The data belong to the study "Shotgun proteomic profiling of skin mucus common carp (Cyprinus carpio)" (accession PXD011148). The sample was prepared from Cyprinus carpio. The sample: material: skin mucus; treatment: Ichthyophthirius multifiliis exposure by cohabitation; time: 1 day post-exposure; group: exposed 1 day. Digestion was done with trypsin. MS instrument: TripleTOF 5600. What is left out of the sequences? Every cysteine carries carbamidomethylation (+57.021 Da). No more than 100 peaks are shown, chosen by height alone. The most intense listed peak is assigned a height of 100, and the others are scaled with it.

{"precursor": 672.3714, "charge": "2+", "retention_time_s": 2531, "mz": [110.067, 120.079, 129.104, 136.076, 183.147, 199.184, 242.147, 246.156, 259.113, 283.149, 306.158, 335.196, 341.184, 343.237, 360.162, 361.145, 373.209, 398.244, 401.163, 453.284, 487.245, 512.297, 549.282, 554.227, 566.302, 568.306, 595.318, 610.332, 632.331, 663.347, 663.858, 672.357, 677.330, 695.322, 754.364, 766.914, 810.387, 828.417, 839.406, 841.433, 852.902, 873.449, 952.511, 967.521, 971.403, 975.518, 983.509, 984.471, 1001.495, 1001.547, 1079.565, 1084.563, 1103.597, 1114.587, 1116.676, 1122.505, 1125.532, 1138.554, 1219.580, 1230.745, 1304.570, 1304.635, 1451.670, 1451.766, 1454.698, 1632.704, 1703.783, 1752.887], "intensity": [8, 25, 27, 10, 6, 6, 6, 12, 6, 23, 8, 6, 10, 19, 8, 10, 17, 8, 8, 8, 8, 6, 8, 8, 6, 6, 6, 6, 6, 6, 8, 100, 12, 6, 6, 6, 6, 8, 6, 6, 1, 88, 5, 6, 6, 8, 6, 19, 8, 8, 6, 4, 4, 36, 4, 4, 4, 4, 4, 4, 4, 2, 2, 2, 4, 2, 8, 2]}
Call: TKLQPLLDEMR
Match confidence: highly likely, 90%
Mods: none
Precursor error: +0.3 ppm
Explained intensity: 29%
Backbone bonds with an ion: 4 of 10
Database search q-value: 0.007
Peak identities: y_2 at 306.16; y_7 at 873.45; y_8 at 1001.50; y_9 at 1114.59; b_3 at 343.24; y_8-H2O at 983.51; y_8-NH3 at 984.47; y_9-NH3++ at 549.28; b_4-H2O at 453.28; prec-NH3++ at 663.86